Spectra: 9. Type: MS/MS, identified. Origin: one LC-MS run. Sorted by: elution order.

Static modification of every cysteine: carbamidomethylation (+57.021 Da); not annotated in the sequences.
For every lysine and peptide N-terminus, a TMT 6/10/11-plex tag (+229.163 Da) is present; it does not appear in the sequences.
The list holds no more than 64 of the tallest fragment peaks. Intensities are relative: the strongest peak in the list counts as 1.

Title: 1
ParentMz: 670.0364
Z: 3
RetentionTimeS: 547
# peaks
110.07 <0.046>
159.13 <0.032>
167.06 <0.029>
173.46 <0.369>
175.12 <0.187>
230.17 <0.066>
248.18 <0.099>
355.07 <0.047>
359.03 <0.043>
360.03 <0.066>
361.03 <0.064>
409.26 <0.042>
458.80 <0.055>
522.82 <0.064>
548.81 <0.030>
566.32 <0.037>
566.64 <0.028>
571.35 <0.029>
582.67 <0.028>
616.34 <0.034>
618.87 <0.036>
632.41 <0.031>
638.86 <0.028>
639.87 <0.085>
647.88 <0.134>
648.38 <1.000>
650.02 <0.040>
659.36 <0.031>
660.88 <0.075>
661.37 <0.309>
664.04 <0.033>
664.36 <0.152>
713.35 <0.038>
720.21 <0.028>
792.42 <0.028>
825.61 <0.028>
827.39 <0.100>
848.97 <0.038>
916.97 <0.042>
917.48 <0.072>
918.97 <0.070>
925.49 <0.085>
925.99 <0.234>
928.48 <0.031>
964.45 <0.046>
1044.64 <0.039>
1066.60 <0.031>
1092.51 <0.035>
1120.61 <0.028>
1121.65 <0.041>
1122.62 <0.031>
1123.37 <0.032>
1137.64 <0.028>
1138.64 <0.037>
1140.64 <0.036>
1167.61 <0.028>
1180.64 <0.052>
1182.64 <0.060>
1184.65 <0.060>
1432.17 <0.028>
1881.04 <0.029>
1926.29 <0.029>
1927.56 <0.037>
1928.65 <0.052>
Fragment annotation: imm. H 110.07, y1 175.12, intact tag 230.17, b3(2+) 409.26, b4(2+) 458.80, b5(2+) 522.82, b7-17(2+) 639.87, b7(2+) 648.38, parent-18(3+) 664.04, parent-17(3+) 664.36, y5 713.35, b9(2+) 792.42, y6 827.39, b10(2+) 848.97, b11(2+) 917.48, y7 964.45, b5 1044.64, y8 1092.51
Hits:
- TKEVQHNCQLHR 0.99
Precursor error: +1.8 ppm | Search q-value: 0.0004 | Protein: PTB domain-containing engulfment adapter protein 1 (GULP1, Q9UBP9) | Residues: 86-97 | Species: Homo sapiens | Order taken from the database: T1-E3, C8-Q9

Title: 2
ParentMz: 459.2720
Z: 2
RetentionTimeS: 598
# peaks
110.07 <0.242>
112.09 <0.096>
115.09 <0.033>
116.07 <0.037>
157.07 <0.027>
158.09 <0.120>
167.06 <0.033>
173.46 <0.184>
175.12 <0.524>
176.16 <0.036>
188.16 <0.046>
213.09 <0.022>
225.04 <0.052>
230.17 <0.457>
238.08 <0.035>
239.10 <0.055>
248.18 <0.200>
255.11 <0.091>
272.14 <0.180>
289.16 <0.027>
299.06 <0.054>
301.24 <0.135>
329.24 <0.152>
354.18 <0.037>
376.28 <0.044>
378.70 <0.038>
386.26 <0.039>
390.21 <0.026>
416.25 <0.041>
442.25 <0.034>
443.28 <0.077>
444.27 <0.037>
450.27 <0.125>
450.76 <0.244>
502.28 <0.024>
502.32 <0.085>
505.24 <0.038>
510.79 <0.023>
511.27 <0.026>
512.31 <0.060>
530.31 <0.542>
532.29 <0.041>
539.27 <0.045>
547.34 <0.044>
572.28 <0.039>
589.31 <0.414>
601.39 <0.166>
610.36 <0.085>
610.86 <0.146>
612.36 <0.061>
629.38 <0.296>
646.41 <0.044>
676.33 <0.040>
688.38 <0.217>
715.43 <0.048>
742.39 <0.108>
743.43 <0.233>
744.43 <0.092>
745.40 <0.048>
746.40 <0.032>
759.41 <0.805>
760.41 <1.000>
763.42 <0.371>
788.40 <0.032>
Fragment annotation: imm. R-17 112.09, y1-17 158.09, y1 175.12, intact tag 230.17, y2-17 272.14, y2 289.16, a1 301.24, b1 329.24, b2 386.26, b3 443.28, parent-18(2+) 450.27, parent-17(2+) 450.76, a4 502.32, b4-18 512.31, b4 530.31, y5 532.29, y6-17 572.28, y6 589.31, a5 601.39, b5 629.38
Hits:
- VGGSVNR 0.99
Precursor error: +0.1 ppm | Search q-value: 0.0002 | Protein: HEAT repeat-containing protein 5B (HEATR5B, Q9P2D3) | Residues: 295-301 | Species: Homo sapiens | Order taken from the database: none

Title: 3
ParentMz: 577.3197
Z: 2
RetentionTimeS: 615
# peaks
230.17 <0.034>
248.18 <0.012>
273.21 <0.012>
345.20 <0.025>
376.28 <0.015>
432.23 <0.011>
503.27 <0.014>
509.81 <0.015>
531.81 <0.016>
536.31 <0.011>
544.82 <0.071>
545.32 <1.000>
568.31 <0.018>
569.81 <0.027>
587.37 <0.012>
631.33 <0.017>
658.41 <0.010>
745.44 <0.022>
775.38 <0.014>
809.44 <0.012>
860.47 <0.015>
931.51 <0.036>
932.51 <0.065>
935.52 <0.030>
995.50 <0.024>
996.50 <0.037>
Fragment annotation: intact tag 230.17, b1 345.20, y1 376.28, b2 432.23, b3 503.27, parent-64(2+) 545.32, parent-18(2+) 568.31, y4-64 587.37, b5 631.33, y5-64 658.41, y6-64 745.44, y6 809.44
Hits:
- DSAGAM(ox)K 0.90
Precursor error: +2.9 ppm | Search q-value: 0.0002 | Protein: Plasma serine protease inhibitor (SERPINA5, P05154) | Residues: 164-170 | Species: Homo sapiens | Order taken from the database: G4-A5

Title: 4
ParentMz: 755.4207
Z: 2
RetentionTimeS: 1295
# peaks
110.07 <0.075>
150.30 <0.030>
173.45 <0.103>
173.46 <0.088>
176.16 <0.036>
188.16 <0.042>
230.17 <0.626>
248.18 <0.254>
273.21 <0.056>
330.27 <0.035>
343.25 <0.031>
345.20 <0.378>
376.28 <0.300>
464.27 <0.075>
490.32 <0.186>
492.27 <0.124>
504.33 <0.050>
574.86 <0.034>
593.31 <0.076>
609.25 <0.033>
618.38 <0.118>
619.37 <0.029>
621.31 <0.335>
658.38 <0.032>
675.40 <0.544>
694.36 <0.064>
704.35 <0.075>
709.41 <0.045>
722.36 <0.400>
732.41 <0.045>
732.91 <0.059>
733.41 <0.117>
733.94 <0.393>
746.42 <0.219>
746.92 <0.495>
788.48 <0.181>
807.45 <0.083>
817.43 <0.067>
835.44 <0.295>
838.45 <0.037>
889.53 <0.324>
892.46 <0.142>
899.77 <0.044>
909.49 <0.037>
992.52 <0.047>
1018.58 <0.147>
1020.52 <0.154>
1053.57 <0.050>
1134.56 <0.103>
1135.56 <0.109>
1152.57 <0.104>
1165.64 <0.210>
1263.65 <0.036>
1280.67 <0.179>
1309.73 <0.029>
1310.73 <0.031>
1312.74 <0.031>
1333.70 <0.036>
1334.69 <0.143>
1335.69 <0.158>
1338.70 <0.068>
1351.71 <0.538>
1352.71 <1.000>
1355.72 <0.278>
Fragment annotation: intact tag 230.17, b1 345.20, y1 376.28, a2 464.27, y2 490.32, b2 492.27, a3 593.31, y3 618.38, b3 621.31, y4-17 658.38, y4 675.40, a4 694.36, b4-18 704.35, b4 722.36, parent-18(2+) 746.42, y5 788.48, a5 807.45, b5-18 817.43, b5 835.44, y6 889.53, b6 892.46, y7 1018.58, b7 1020.52, b8 1134.56, b8 M+1 1135.56, y8 1165.64
Hits:
- DFETIGQNK 0.99
Precursor error: +1.8 ppm | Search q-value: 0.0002 | Protein: Myoferlin (MYOF, Q9NZM1) | Residues: 71-79 | Species: Homo sapiens | Order taken from the database: none

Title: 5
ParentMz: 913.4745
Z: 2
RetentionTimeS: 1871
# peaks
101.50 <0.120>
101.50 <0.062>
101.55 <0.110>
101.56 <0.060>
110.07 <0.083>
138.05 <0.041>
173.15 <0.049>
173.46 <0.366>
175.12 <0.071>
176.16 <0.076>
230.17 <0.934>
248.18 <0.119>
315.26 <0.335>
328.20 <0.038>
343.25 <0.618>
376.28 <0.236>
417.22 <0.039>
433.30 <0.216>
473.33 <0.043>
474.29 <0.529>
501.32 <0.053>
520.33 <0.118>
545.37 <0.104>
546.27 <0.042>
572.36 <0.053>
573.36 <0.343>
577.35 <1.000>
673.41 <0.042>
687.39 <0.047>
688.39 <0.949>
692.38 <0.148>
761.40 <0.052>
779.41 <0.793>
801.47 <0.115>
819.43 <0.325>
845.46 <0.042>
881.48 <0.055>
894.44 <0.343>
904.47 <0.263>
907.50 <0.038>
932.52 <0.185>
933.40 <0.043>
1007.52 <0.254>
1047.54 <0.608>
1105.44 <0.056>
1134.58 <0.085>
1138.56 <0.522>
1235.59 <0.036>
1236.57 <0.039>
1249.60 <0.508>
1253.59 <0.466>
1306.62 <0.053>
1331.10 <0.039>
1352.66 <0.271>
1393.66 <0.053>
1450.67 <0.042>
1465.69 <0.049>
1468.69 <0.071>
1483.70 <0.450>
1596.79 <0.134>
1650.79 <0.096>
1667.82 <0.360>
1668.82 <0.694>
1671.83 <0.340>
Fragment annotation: intact tag 230.17, a1 315.26, b1 343.25, y1 376.28, y2 433.30, b2 474.29, y3 520.33, a3 545.37, b3 573.36, y4 577.35, b4 688.39, y5 692.38, y6-18 761.40, y6 779.41, b5 819.43, y7 894.44, parent-18(2+) 904.47, b6 932.52, y8 1007.52, b7 1047.54, b8 1134.58, y9 1138.56, y10-17 1236.57, b9 1249.60, y10 1253.59, b10 1306.62, y11 1352.66, b11 1393.66, b12 1450.67, y12-18 1465.69, y12 1483.70
Hits:
- IMVDMLDSDGSGK 0.99
Precursor error: -1.2 ppm | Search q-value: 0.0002 | Protein: Calpain-2 catalytic subunit (CAPN2, P17655) | Residues: 579-591 | Species: Homo sapiens | Order taken from the database: none

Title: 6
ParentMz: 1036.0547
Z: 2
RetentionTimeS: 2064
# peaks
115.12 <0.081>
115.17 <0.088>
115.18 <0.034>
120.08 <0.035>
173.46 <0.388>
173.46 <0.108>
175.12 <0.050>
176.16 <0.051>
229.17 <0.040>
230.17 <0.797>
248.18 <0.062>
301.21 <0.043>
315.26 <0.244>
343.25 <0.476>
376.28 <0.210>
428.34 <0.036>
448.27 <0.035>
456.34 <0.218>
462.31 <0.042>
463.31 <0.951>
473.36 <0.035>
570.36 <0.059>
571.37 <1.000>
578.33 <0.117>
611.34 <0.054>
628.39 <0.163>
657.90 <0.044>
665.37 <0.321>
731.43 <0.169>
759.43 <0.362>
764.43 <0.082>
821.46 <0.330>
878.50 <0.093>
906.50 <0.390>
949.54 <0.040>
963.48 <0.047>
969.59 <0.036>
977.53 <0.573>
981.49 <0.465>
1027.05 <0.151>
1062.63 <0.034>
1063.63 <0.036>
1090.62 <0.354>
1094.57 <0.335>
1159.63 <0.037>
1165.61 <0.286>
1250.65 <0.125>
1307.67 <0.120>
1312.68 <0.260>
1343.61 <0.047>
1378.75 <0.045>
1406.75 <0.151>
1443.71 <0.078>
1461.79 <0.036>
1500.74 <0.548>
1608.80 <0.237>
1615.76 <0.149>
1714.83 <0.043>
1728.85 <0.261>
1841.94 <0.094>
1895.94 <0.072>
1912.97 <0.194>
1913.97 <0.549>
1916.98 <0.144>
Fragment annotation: imm. F 120.08, intact tag 230.17, a1 315.26, b1 343.25, y1 376.28, a2 428.34, b2 456.34, y2 463.31, b3 571.37, y3 578.33, b4 628.39, y4 665.37, a5 731.43, b5 759.43, y5 764.43, y6 821.46, a6 878.50, b6 906.50, a7 949.54, y7-18 963.48, b7 977.53, y7 981.49, parent-18(2+) 1027.05, a8 1062.63, a8 M+1 1063.63, b8 1090.62, y8 1094.57, y9 1165.61, b9 1250.65, b10 1307.67, y10 1312.68, a11 1378.75, b11 1406.75, y11 1443.71, y12 1500.74, b13 1608.80, y13 1615.76, y14 1728.85
Hits:
- ILDGMFAICGVSDSK 0.99
Precursor error: +2.6 ppm | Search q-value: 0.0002 | Protein: Histidine--tRNA ligase, cytoplasmic (HARS1, P12081) | Residues: 216-230 | Species: Homo sapiens | Order taken from the database: none

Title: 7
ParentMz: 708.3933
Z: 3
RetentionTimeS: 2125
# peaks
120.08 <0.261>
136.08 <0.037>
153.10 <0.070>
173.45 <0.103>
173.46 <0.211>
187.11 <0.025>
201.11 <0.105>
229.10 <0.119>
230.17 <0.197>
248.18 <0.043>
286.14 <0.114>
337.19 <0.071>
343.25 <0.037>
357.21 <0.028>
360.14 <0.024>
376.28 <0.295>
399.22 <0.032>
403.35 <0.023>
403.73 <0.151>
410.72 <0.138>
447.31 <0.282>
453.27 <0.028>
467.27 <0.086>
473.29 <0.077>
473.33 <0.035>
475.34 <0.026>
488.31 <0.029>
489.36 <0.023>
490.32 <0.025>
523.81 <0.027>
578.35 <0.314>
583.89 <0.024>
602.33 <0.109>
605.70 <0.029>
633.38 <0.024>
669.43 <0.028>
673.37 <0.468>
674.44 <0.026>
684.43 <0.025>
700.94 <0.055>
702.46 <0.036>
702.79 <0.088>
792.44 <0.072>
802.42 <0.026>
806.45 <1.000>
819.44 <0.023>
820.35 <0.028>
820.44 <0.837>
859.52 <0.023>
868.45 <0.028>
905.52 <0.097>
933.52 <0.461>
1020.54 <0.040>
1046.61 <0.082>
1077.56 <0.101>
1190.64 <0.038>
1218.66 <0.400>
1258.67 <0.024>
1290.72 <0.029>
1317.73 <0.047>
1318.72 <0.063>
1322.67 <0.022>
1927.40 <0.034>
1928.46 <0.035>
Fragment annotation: imm. F 120.08, int. PM-28 201.11, int. PM 229.10, intact tag 230.17, int. GVE 286.14, int. PMM 360.14, y1 376.28, int. ILGD 399.22, y5(2+) 403.73, y2 447.31, y6(2+) 453.27, b3 473.29, y3 578.35, b4 602.33, b5 673.37, a6 792.44, b6-18 802.42, y5 806.45, b6 820.44, y6 905.52, b7 933.52, y7 1020.54, b8 1046.61, y8 1077.56, y9 1190.64, b10 1218.66, b11 1317.73, b11 M+1 1318.72
Hits:
- SGVEAFILGDVPMMAK 0.99
Precursor error: +0.4 ppm | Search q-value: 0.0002 | Protein: Sorting nexin-33 (SNX33, Q8WV41) | Residues: 192-207 | Species: Homo sapiens | Order taken from the database: S1-V3, P12-M13

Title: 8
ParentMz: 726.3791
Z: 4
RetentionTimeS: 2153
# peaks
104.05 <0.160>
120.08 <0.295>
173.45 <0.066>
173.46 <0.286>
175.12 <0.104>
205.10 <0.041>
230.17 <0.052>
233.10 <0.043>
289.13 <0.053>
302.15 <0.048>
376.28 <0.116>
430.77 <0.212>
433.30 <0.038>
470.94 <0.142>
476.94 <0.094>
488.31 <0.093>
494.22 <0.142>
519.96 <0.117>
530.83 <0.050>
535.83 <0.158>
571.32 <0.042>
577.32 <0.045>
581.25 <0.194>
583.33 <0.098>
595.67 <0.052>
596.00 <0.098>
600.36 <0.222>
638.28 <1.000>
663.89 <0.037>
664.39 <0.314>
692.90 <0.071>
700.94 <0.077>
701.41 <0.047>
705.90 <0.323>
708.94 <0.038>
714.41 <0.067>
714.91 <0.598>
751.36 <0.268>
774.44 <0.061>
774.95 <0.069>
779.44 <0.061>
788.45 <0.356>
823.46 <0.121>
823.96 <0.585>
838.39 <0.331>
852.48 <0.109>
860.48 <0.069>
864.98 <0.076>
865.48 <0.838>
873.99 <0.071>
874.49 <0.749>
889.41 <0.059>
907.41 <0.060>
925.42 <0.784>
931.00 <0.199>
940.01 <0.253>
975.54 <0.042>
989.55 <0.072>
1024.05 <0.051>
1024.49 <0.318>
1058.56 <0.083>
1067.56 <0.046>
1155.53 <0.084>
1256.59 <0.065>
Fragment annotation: imm. M 104.05, imm. F 120.08, y1 175.12, int. TM-28 205.10, intact tag 230.17, int. TM 233.10, y2-17 289.13, b4(2+) 430.77, y4 494.22, b6(2+) 535.83, y5 581.25, b7(2+) 600.36, y6 638.28, b8(2+) 664.39, b9-18(2+) 705.90, b9(2+) 714.91, y7 751.36, b10-18(2+) 779.44, b10(2+) 788.45, b11(2+) 823.96, y8 838.39, b12-18(2+) 865.48, b12(2+) 874.49, y9-18 907.41, y9 925.42, b13-18(2+) 931.00, b13(2+) 940.01, b15-18(2+) 1024.05, y10 1024.49, b16-18(2+) 1067.56, y11 1155.53, y12 1256.59
Hits:
- GSEKPLEQTFATMVSSLGSGMMR 0.99
Precursor error: +2.4 ppm | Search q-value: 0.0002 | Protein: Phosphatidylinositol-3-phosphatase SAC1 (SACM1L, Q9NTJ5) | Residues: 312-334 | Species: Homo sapiens | Order taken from the database: G1-K4, P5-L6, G20-M22

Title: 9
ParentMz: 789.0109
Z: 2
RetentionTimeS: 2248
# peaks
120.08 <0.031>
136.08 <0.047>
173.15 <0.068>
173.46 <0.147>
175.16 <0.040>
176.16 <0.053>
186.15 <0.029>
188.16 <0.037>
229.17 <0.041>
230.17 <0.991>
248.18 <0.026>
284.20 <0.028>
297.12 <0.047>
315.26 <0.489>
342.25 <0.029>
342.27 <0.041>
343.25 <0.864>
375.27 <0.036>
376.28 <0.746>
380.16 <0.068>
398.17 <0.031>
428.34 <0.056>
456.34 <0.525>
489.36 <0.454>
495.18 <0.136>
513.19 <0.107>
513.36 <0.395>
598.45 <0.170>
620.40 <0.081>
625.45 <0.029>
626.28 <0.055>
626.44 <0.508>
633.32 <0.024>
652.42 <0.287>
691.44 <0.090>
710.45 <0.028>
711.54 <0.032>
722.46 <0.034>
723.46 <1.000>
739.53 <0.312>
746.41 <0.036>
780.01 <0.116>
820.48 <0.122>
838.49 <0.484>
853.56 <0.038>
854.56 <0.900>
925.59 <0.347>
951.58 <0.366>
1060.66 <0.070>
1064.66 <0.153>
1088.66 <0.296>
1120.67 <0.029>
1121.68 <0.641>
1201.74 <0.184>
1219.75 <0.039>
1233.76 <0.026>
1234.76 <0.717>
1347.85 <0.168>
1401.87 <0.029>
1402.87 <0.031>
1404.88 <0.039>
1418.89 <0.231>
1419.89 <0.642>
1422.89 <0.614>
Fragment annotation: imm. Y 136.08, intact tag 230.17, int. LGL 284.20, a1 315.26, b1 343.25, y1 376.28, a2 428.34, b2 456.34, y2 489.36, b3 513.36, a4 598.45, b4 626.44, y3 652.42, a5 711.54, y4 723.46, b5 739.53, parent-18(2+) 780.01, y5-18 820.48, y5 838.49, b6 854.56, b7 925.59, y6 951.58, a8 1060.66, y7 1064.66, b8 1088.66, y8 1121.68, b9 1201.74, y9 1234.76
Hits:
- ILGLLDAYLK 0.99
Precursor error: +4.2 ppm | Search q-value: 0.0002 | Protein: Elongation factor 1-gamma (EEF1G, P26641) | Residues: 138-147 | Species: Homo sapiens | Order taken from the database: none

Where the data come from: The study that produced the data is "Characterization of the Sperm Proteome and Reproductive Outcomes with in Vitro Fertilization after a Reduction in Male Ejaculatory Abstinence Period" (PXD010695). Taxonomy: Homo sapiens. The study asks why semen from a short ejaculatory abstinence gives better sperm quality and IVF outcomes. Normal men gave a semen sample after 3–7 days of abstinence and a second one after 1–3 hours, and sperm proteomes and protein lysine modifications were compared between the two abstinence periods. Experimental condition: material: sperm from semen; clinical group: normal. Digestion enzyme: trypsin. Tandem mass spectra were obtained on Orbitrap Fusion by means of HCD fragmentation.